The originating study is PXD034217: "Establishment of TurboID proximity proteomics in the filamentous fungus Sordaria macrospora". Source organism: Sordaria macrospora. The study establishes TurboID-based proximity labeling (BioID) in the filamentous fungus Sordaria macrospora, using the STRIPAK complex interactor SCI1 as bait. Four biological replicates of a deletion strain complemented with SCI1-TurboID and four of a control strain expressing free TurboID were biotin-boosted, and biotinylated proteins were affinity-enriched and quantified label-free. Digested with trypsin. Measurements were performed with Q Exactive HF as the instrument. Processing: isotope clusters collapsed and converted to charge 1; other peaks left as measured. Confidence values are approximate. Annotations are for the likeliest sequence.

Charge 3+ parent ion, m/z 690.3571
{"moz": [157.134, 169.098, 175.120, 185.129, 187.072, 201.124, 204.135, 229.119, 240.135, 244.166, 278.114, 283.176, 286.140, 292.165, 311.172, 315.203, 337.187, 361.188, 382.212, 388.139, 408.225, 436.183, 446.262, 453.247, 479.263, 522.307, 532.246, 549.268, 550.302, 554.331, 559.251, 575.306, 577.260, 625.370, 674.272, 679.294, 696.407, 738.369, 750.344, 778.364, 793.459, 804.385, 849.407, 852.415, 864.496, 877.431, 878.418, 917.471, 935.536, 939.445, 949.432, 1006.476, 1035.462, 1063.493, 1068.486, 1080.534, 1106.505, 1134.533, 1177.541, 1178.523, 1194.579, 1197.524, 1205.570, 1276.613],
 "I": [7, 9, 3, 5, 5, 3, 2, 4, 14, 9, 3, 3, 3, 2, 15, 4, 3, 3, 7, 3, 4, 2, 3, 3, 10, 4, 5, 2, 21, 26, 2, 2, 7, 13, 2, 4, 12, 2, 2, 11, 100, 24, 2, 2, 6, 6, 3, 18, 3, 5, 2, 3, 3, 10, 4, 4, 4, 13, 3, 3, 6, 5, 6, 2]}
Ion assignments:
793.46	y9
554.33	y6
311.17	int AAAP
240.14	int AAP
1134.53	b10
625.37	y7
696.41	y8
778.36	b6
479.26	int PAAPAA
1063.49	b9
169.10	int AP
244.17	y2
864.50	y10
1205.57	b11
877.43	b7
532.25	b9^2
187.07	int EG
408.23	int PAAPA
315.20	y3
229.12	int EV
679.29	b5
286.14	int VEG
201.12	int EV-28
337.19	int PAAP
935.54	y11
388.14	int EEE
1006.48	b8
1276.61	b12
559.25	b10-17^2
292.17	b2
Rank 1: YKEEEVVEGAAAPAAPAAAPK
Posterior probability: 99%
Close rivals: none
Formula: C92H145N23O31
Monoisotopic mass: 2068.0477 Da
Error: +0.9 ppm
Backbone bonds with an ion: 14 of 20
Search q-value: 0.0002
Protein's organism: Sordaria macrospora
Neutral mass: 2068.049 Da
Stretches of unproven order: Y1-K2, P16-A18, P20-K21